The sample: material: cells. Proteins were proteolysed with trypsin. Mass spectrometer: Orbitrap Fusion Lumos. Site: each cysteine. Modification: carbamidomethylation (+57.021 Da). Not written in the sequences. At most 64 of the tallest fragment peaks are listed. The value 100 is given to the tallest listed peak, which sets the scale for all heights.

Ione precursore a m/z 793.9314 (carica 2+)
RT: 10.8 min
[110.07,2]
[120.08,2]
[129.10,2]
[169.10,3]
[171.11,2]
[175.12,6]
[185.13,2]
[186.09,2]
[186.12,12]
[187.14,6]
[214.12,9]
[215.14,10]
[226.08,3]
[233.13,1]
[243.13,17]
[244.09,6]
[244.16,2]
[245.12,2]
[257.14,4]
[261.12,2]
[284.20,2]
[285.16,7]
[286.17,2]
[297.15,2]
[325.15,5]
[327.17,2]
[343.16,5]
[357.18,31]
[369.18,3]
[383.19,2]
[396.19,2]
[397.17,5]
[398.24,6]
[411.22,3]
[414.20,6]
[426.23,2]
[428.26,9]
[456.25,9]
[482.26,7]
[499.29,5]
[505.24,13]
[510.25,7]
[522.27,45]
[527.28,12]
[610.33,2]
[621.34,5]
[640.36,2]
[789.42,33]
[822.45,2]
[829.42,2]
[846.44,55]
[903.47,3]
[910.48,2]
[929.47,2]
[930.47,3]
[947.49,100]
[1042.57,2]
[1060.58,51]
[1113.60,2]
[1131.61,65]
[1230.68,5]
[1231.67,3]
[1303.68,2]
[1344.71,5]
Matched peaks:
169.10 internal PA
171.11 internal VA
175.12 y(1)
185.13 internal AI
186.12 internal NV-28
214.12 internal NV
215.14 a(2)
226.08 internal EN-18
233.13 internal PY-28
243.13 b(2)
244.09 internal EN
245.12 y(2)-17
261.12 internal PY
284.20 internal VAI
286.17 internal AIT
325.15 internal ENV-18
327.17 internal TGPA
343.16 internal ENV
357.18 b(3)
398.24 internal NVAI
414.20 internal ENVA
456.25 b(4)
499.29 a(5)
505.24 y(4)-17
510.25 b(5)-17
522.27 y(4)
527.28 b(5)
621.34 y(5)
789.42 y(7)
829.42 y(8)-17
846.44 y(8)
930.47 y(9)-17
947.49 y(9)
1042.57 y(10)-18
1060.58 y(10)
1113.60 y(11)-18
1131.61 y(11)
1230.68 y(12)
1344.71 y(13)
Hits: {"LENVAITGPAVPYSR": "confident"}
Elemental formula: C71H115N19O22
Calculated monoisotopic mass: 1585.8464 Da
Precursor mass error: +1.2 ppm
Matched intensity: 88%
Bonds covered: 10 of 14
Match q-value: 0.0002
Observed mass: 1585.848 Da
Order not fixed by the main ion series: L1-E2, P9-A10, P12-S14